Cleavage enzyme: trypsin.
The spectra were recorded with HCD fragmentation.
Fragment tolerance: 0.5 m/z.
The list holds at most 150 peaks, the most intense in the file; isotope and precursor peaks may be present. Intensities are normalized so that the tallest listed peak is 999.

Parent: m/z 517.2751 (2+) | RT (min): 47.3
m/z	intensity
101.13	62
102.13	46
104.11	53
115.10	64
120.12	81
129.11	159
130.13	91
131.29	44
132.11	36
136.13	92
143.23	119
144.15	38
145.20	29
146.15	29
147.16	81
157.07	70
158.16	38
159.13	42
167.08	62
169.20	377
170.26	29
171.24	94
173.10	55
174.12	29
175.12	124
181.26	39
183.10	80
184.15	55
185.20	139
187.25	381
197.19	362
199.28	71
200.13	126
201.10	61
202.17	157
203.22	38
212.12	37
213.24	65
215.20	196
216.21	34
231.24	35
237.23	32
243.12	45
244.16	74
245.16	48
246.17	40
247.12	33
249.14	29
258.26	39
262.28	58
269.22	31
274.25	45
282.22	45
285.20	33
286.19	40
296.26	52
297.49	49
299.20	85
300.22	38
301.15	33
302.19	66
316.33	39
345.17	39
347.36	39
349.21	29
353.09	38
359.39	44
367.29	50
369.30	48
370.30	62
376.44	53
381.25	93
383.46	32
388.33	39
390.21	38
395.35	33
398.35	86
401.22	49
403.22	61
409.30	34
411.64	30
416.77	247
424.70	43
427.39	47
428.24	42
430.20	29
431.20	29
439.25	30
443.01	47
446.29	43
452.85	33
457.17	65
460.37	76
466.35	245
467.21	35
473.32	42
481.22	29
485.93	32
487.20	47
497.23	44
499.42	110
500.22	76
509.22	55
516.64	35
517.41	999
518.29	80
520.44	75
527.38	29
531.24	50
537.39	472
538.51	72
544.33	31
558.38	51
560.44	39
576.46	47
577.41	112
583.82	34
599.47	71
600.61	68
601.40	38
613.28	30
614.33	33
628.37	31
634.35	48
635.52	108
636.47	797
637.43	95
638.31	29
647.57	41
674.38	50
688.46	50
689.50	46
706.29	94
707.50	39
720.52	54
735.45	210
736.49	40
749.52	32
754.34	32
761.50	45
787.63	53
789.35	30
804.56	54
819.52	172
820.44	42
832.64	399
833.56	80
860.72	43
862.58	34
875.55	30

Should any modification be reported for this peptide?
No modification to report.

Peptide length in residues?
Peptide length = 10 residues.

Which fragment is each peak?
175.12 = y1; 262.28 = y2; 409.30 = y3; 466.35 = y4; 537.39 = y5; 636.47 = y6; 735.45 = y7; 832.64 = y8; 416.77 = y8^2; 202.17 = b2; 299.20 = b3; 398.35 = b4; 185.20 = b2-NH3; 282.22 = b3-NH3; 381.25 = b4-NH3; 370.30 = a4; 120.12 = F immonium; 467.21 = y4+i; 538.51 = y5+i; 637.43 = y6+i; 736.49 = y7+i; 833.56 = y8+i

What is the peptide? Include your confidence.
SNPVVAGFSR (almost certain, 99%)

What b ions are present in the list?
b2, b3 and b4.